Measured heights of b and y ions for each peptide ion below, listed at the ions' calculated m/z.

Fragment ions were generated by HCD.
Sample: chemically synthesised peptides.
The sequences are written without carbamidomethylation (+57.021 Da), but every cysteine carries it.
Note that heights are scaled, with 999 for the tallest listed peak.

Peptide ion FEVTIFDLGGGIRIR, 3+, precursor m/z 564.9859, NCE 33
Peak: 175.119, Intensity: 112 = y1
Peak: 277.118, Intensity: 674 = b2
Peak: 288.203, Intensity: 22 = y2
Peak: 364.730, Intensity: 45 = y7²⁺
Peak: 376.187, Intensity: 90 = b3
Peak: 421.272, Intensity: 655 = y8²⁺
Peak: 477.234, Intensity: 55 = b4
Peak: 478.785, Intensity: 109 = y9²⁺
Peak: 552.320, Intensity: 499 = y10²⁺
Peak: 608.862, Intensity: 390 = y11²⁺
Peak: 659.385, Intensity: 939 = y12²⁺
Peak: 671.431, Intensity: 20 = y6
Peak: 708.920, Intensity: 999 = y13²⁺
Peak: 728.453, Intensity: 60 = y7
Peak: 773.441, Intensity: 213 = y14²⁺
Peak: 841.537, Intensity: 38 = y8
Peak: 956.564, Intensity: 39 = y9
Peak: 1103.632, Intensity: 37 = y10

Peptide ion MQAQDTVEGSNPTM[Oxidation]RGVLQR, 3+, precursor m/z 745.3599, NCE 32
Peak: 175.119, Intensity: 62 = y1
Peak: 260.106, Intensity: 660 = b2
Peak: 331.143, Intensity: 255 = b3
Peak: 364.730, Intensity: 16 = y6²⁺
Peak: 459.202, Intensity: 20 = b4
Peak: 537.298, Intensity: 45 = y9²⁺
Peak: 572.352, Intensity: 22 = y5
Peak: 594.319, Intensity: 30 = y10²⁺
Peak: 637.835, Intensity: 36 = y11²⁺
Peak: 666.346, Intensity: 298 = y12²⁺
Peak: 730.867, Intensity: 369 = y13²⁺
Peak: 780.402, Intensity: 201 = y14²⁺
Peak: 830.925, Intensity: 335 = y15²⁺
Peak: 888.439, Intensity: 432 = y16²⁺
Peak: 952.468, Intensity: 370 = y17²⁺
Peak: 987.987, Intensity: 999 = y18²⁺
Peak: 1052.016, Intensity: 44 = y19²⁺

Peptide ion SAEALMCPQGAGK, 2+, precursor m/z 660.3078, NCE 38
Peak: 147.113, Intensity: 138 = y1
Peak: 159.076, Intensity: 635 = b2
Peak: 204.134, Intensity: 169 = y2
Peak: 275.171, Intensity: 89 = y3
Peak: 288.119, Intensity: 539 = b3
Peak: 332.193, Intensity: 386 = y4
Peak: 359.156, Intensity: 341 = b4
Peak: 460.251, Intensity: 66 = y5
Peak: 472.240, Intensity: 57 = b5
Peak: 557.304, Intensity: 999 = y6
Peak: 717.335, Intensity: 402 = y7
Peak: 848.375, Intensity: 273 = y8
Peak: 961.459, Intensity: 137 = y9
Peak: 1032.496, Intensity: 83 = y10
Peak: 1161.539, Intensity: 13 = y11

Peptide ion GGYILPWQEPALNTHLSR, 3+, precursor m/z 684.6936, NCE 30
Peak: 175.119, Intensity: 24 = y1
Peak: 262.151, Intensity: 54 = y2
Peak: 278.114, Intensity: 552 = b3
Peak: 375.235, Intensity: 30 = y3
Peak: 391.198, Intensity: 517 = b4
Peak: 504.282, Intensity: 115 = b5
Peak: 504.783, Intensity: 75 = y9²⁺
Peak: 512.294, Intensity: 21 = y4
Peak: 613.342, Intensity: 48 = y5
Peak: 633.333, Intensity: 80 = y11²⁺
Peak: 726.373, Intensity: 144 = y12²⁺
Peak: 727.385, Intensity: 139 = y6
Peak: 774.900, Intensity: 999 = y13²⁺
Peak: 831.442, Intensity: 238 = y14²⁺
Peak: 840.469, Intensity: 64 = y7
Peak: 911.506, Intensity: 17 = y8
Peak: 1008.559, Intensity: 802 = y9
Peak: 1137.601, Intensity: 284 = y10
Peak: 1265.660, Intensity: 215 = y11

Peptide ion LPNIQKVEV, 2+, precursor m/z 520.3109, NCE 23
Peak: 118.086, Intensity: 45 = y1
Peak: 211.144, Intensity: 85 = b2
Peak: 247.129, Intensity: 66 = y2
Peak: 325.187, Intensity: 60 = b3
Peak: 346.197, Intensity: 16 = y3
Peak: 397.250, Intensity: 12 = b7²⁺
Peak: 415.243, Intensity: 41 = y7²⁺
Peak: 438.271, Intensity: 61 = b4
Peak: 461.771, Intensity: 274 = b8²⁺
Peak: 463.769, Intensity: 999 = y8²⁺
Peak: 474.292, Intensity: 48 = y4
Peak: 566.330, Intensity: 54 = b5
Peak: 602.351, Intensity: 123 = y5
Peak: 694.425, Intensity: 43 = b6
Peak: 715.435, Intensity: 62 = y6
Peak: 793.493, Intensity: 135 = b7
Peak: 829.478, Intensity: 180 = y7
Peak: 922.536, Intensity: 56 = b8
Peak: 926.531, Intensity: 83 = y8

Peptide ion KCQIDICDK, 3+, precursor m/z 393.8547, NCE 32
Peak: 147.113, Intensity: 789 = y1
Peak: 209.099, Intensity: 52 = b3²⁺
Peak: 211.589, Intensity: 14 = y3²⁺
Peak: 262.140, Intensity: 444 = y2
Peak: 268.131, Intensity: 28 = y4²⁺
Peak: 289.133, Intensity: 312 = b2
Peak: 417.191, Intensity: 605 = b3
Peak: 422.170, Intensity: 999 = y3
Peak: 530.276, Intensity: 75 = b4
Peak: 535.254, Intensity: 398 = y4
Peak: 645.302, Intensity: 168 = b5
Peak: 650.281, Intensity: 298 = y5

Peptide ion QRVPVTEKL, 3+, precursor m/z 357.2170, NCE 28
Peak: 132.102, Intensity: 25 = y1
Peak: 143.087, Intensity: 9 = b2²⁺
Peak: 192.621, Intensity: 65 = b3²⁺
Peak: 241.148, Intensity: 81 = b4²⁺
Peak: 245.647, Intensity: 15 = y4²⁺
Peak: 260.197, Intensity: 314 = y2
Peak: 285.167, Intensity: 170 = b2
Peak: 290.682, Intensity: 2 = b5²⁺
Peak: 343.708, Intensity: 26 = y6²⁺
Peak: 384.235, Intensity: 999 = b3
Peak: 389.239, Intensity: 60 = y3
Peak: 393.242, Intensity: 2 = y7²⁺
Peak: 469.775, Intensity: 24 = b8²⁺
Peak: 471.293, Intensity: 7 = y8²⁺
Peak: 481.288, Intensity: 8 = b4
Peak: 490.287, Intensity: 313 = y4
Peak: 580.357, Intensity: 47 = b5
Peak: 589.356, Intensity: 43 = y5
Peak: 681.404, Intensity: 3 = b6
Peak: 686.408, Intensity: 14 = y6
Peak: 785.477, Intensity: 2 = y7
Peak: 810.447, Intensity: 9 = b7

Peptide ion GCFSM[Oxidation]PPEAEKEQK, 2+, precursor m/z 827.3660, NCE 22
Peak: 218.059, Intensity: 61 = b2
Peak: 275.171, Intensity: 75 = y2
Peak: 365.128, Intensity: 48 = b3
Peak: 452.160, Intensity: 67 = b4
Peak: 528.272, Intensity: 47 = y9²⁺
Peak: 532.309, Intensity: 63 = y4
Peak: 599.195, Intensity: 276 = b5
Peak: 601.790, Intensity: 51 = y10²⁺
Peak: 645.306, Intensity: 108 = y11²⁺
Peak: 718.840, Intensity: 235 = y12²⁺
Peak: 732.389, Intensity: 35 = y6
Peak: 754.313, Intensity: 52 = b13²⁺
Peak: 958.484, Intensity: 79 = y8
Peak: 1055.537, Intensity: 999 = y9
Peak: 1122.423, Intensity: 56 = b10
Peak: 1202.572, Intensity: 51 = y10
Peak: 1250.518, Intensity: 36 = b11
Peak: 1379.561, Intensity: 78 = b12

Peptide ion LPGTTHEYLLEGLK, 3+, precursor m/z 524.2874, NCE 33
Peak: 147.113, Intensity: 351 = y1
Peak: 159.113, Intensity: 81 = y3²⁺
Peak: 211.144, Intensity: 206 = b2
Peak: 260.197, Intensity: 75 = y2
Peak: 268.166, Intensity: 52 = b3
Peak: 304.164, Intensity: 22 = b6²⁺
Peak: 317.218, Intensity: 205 = y3
Peak: 368.685, Intensity: 34 = b7²⁺
Peak: 369.213, Intensity: 31 = b4
Peak: 446.261, Intensity: 133 = y4
Peak: 450.217, Intensity: 75 = b8²⁺
Peak: 506.759, Intensity: 106 = b9²⁺
Peak: 551.301, Intensity: 179 = y9²⁺
Peak: 559.345, Intensity: 157 = y5
Peak: 563.301, Intensity: 31 = b10²⁺
Peak: 601.824, Intensity: 75 = y10²⁺
Peak: 607.320, Intensity: 72 = b6
Peak: 652.348, Intensity: 88 = y11²⁺
Peak: 672.429, Intensity: 59 = y6
Peak: 680.859, Intensity: 577 = y12²⁺
Peak: 729.385, Intensity: 999 = y13²⁺
Peak: 835.492, Intensity: 189 = y7
Peak: 899.426, Intensity: 44 = b8
Peak: 964.535, Intensity: 135 = y8
Peak: 1012.510, Intensity: 36 = b9
Peak: 1101.594, Intensity: 79 = y9

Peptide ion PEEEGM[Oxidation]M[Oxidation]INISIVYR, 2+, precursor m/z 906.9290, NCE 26
Peak: 175.119, Intensity: 422 = y1
Peak: 227.103, Intensity: 489 = b2
Peak: 338.182, Intensity: 449 = y2
Peak: 356.145, Intensity: 619 = b3
Peak: 437.251, Intensity: 522 = y3
Peak: 485.188, Intensity: 556 = b4
Peak: 542.209, Intensity: 106 = b5
Peak: 550.335, Intensity: 141 = y4
Peak: 637.367, Intensity: 999 = y5
Peak: 750.451, Intensity: 302 = y6
Peak: 793.881, Intensity: 394 = y13²⁺
Peak: 864.494, Intensity: 706 = y7
Peak: 949.364, Intensity: 143 = b8
Peak: 977.578, Intensity: 376 = y8
Peak: 1063.407, Intensity: 120 = b9
Peak: 1124.613, Intensity: 319 = y9
Peak: 1328.670, Intensity: 438 = y11
Peak: 1457.713, Intensity: 172 = y12

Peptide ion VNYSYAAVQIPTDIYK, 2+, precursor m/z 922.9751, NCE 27
Peak: 147.113, Intensity: 47 = y1
Peak: 214.119, Intensity: 351 = b2
Peak: 310.176, Intensity: 134 = y2
Peak: 377.182, Intensity: 137 = b3
Peak: 423.260, Intensity: 56 = y3
Peak: 464.214, Intensity: 71 = b4
Peak: 627.277, Intensity: 45 = b5
Peak: 639.335, Intensity: 22 = y5
Peak: 698.314, Intensity: 66 = b6
Peak: 736.388, Intensity: 999 = y6
Peak: 769.352, Intensity: 142 = b7
Peak: 816.419, Intensity: 14 = y14²⁺
Peak: 849.472, Intensity: 295 = y7
Peak: 868.420, Intensity: 82 = b8
Peak: 977.530, Intensity: 348 = y8
Peak: 996.479, Intensity: 46 = b9
Peak: 1076.599, Intensity: 359 = y9
Peak: 1109.563, Intensity: 71 = b10
Peak: 1147.636, Intensity: 376 = y10
Peak: 1218.673, Intensity: 356 = y11
Peak: 1381.736, Intensity: 138 = y12
Peak: 1468.768, Intensity: 113 = y13
Peak: 1631.832, Intensity: 32 = y14

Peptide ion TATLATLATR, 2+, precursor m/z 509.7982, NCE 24
Peak: 173.092, Intensity: 422 = b2
Peak: 175.119, Intensity: 21 = y1
Peak: 274.140, Intensity: 271 = b3
Peak: 276.167, Intensity: 63 = y2
Peak: 281.171, Intensity: 1 = y5²⁺
Peak: 316.690, Intensity: 6 = y6²⁺
Peak: 347.204, Intensity: 163 = y3
Peak: 373.232, Intensity: 20 = y7²⁺
Peak: 387.224, Intensity: 85 = b4
Peak: 423.756, Intensity: 198 = y8²⁺
Peak: 458.261, Intensity: 77 = b5
Peak: 459.274, Intensity: 19 = y9²⁺
Peak: 460.288, Intensity: 154 = y4
Peak: 559.309, Intensity: 20 = b6
Peak: 561.336, Intensity: 566 = y5
Peak: 632.373, Intensity: 999 = y6
Peak: 672.393, Intensity: 8 = b7
Peak: 743.430, Intensity: 6 = b8
Peak: 745.457, Intensity: 350 = y7
Peak: 844.477, Intensity: 1 = b9
Peak: 846.504, Intensity: 529 = y8
Peak: 917.541, Intensity: 19 = y9

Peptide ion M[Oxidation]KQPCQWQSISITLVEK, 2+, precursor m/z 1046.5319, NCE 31
Peak: 147.113, Intensity: 189 = y1
Peak: 276.138, Intensity: 608 = b2
Peak: 375.224, Intensity: 306 = y3
Peak: 404.196, Intensity: 999 = b3
Peak: 488.308, Intensity: 197 = y4
Peak: 552.242, Intensity: 47 = b8²⁺
Peak: 589.356, Intensity: 344 = y5
Peak: 702.440, Intensity: 103 = y6
Peak: 789.338, Intensity: 49 = b6
Peak: 789.472, Intensity: 351 = y7
Peak: 802.882, Intensity: 57 = b13²⁺
Peak: 844.937, Intensity: 161 = y14²⁺
Peak: 902.556, Intensity: 97 = y8
Peak: 975.418, Intensity: 72 = b7
Peak: 989.588, Intensity: 245 = y9
Peak: 1103.476, Intensity: 64 = b8
Peak: 1117.646, Intensity: 177 = y10
Peak: 1303.726, Intensity: 181 = y11
Peak: 1431.784, Intensity: 79 = y12
Peak: 1688.868, Intensity: 519 = y14